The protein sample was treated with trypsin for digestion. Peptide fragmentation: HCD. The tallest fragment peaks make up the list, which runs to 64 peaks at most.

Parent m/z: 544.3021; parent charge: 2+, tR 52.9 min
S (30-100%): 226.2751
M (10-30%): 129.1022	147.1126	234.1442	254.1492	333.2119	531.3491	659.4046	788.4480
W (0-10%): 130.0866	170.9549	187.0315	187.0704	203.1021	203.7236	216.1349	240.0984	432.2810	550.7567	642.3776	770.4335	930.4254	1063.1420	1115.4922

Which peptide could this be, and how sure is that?
EGIEQVVVSK
Est. probability: 99%

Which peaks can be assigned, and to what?
788.4480 (y7), 333.2119 (y3), 234.1442 (y2), 659.4046 (y6), 531.3491 (y5), 147.1126 (y1), 129.1022 (y1-18), 432.2810 (y4), 770.4335 (y7-18), 130.0866 (y1-17), 642.3776 (y6-17), 216.1349 (y2-18), 187.0704 (b2)

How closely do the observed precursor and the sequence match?
Computed m/z 544.3033, giving -2.2 ppm error.

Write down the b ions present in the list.
b2.